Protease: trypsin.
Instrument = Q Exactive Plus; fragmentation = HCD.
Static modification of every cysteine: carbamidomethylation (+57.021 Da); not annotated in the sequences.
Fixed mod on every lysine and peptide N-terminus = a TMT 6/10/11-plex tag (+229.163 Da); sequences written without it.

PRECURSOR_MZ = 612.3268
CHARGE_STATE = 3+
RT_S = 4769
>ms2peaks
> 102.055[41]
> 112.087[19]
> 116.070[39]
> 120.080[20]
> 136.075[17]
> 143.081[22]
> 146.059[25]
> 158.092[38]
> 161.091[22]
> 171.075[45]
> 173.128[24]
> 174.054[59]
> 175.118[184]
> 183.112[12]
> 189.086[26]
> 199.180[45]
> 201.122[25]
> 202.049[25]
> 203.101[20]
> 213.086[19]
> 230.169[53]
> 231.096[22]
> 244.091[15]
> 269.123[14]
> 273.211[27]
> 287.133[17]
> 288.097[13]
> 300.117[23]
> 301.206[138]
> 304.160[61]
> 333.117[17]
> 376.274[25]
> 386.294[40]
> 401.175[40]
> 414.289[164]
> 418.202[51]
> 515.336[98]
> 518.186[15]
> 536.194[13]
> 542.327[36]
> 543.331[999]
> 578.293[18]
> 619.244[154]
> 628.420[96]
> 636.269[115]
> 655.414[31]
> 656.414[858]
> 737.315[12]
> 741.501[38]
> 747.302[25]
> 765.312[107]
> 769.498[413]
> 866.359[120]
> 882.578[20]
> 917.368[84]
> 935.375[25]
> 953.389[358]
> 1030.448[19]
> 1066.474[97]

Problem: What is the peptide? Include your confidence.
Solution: AIEILISTEW(diox)NER (highly likely)

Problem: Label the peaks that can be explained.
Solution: immonium E 102.055 | immonium R-NH3 112.087 | y1-NH3 158.092 | int ST-CO 161.091 | int ST-H2O 171.075 | int IS-CO 173.128 | y1 175.118 | int IS-H2O 183.112 | int ST 189.086 | int IS 201.122 | int TE-CO 203.101 | int TE-H2O 213.086 | whole tag 230.169 | int TE 231.096 | int NE 244.091 | a1 273.211 | y2-NH3 287.133 | b1 301.206 | y2 304.160 | int W(diox)N 333.117 | a2 386.294 | y3-NH3 401.175 | b2 414.289 | y3 418.202 | a3 515.336 | int STEW(diox) 536.194 | b3 543.331 | y4-NH3 619.244 | a4 628.420 | y4 636.269 | b4 656.414 | a5 741.501 | y5-H2O 747.302 | y5 765.312 | b5 769.498 | y6 866.359 | b6 882.578 | y7-H2O 935.375 | y7 953.389 | y8 1066.474

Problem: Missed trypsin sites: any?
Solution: None present.

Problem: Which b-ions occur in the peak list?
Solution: b1, b2, b3, b4, b5 and b6.

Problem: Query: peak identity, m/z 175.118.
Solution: The ion y1 accounts for m/z 175.118: the last residue (R), charge 1+.